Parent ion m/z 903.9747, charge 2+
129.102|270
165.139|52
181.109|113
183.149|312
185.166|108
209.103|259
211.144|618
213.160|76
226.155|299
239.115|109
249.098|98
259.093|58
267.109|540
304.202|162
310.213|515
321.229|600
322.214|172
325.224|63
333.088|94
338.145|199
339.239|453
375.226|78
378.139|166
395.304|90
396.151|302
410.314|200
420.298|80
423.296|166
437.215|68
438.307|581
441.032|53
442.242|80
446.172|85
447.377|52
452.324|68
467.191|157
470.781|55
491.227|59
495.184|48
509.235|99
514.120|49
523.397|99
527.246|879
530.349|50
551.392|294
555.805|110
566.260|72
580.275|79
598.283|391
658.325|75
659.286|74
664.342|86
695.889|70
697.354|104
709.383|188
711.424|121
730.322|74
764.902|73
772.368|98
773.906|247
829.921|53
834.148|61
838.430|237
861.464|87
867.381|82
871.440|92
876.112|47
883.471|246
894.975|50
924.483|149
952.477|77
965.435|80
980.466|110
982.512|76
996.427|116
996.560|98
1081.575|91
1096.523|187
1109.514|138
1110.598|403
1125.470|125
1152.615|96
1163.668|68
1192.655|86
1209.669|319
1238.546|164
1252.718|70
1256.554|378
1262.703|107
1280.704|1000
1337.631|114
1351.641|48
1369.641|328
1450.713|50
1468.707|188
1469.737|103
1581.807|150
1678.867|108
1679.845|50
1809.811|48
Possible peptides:
1) KPLVLC[Carbamidomethyl]GDLNVAHEEI (prob. 99%)
Modified residues: carbamidomethylation on C6
Formula: C79H131N21O25S
From protein: DNA repair nuclease/redox regulator APEX1 (APEX1, P27695)
Taxon: Homo sapiens
Peaks accounted for:
* 527.246 = y4
* 598.283 = y5
* 697.354 = y6
* 924.483 = y8
* 1096.523 = y10
* 1256.554 = y11
* 1369.641 = y12
* 1468.707 = y13
* 1581.807 = y14
* 1678.867 = y15
* 226.155 = b2
* 339.239 = b3
* 438.307 = b4
* 551.392 = b5
* 711.424 = b6
* 883.471 = b8
* 442.242 = b8^2+
* 996.560 = b9
* 1110.598 = b10
* 555.805 = b10^2+
* 1209.669 = b11
* 1280.704 = b12
* 709.383 = b13^2+
* 773.906 = b14^2+
* 838.430 = b15^2+
* 509.235 = y4-H2O
* 580.275 = y5-H2O
* 1238.546 = y11-H2O
* 1351.641 = y12-H2O
* 1450.713 = y13-H2O
* 321.229 = b3-H2O
* 322.214 = b3-NH3
* 420.298 = b4-H2O
* 1262.703 = b12-H2O
* 764.902 = b14-H2O^2+
* 829.921 = b15-NH3^2+
* 410.314 = a4
* 523.397 = a5
* 894.975 = parent-H2O^2+
* 181.109 = int(AH-CO)
* 183.149 = int(PL-CO)
* 185.166 = int(LV-CO)
* 209.103 = int(AH)
* 211.144 = int(PL)
* 213.160 = int(LV)
* 239.115 = int(HE-CO)
* 249.098 = int(HE-H2O)
* 259.093 = int(EE)
* 267.109 = int(HE)
* 310.213 = int(PLV)
* 333.088 = int(C[Carbamidomethyl]GD)
* 338.145 = int(AHE)
* 378.139 = int(HEE-H2O)
* 396.151 = int(HEE)
* 423.296 = int(PLVL)
* 437.215 = int(VAHE)
* 446.172 = int(LC[Carbamidomethyl]GD)
* 467.191 = int(AHEE)

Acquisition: Species of origin: Homo sapiens. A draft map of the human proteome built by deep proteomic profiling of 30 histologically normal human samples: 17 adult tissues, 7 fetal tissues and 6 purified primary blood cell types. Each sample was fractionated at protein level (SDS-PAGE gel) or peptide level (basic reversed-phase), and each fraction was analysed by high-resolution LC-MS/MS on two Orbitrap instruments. Peptide fragmentation: HCD.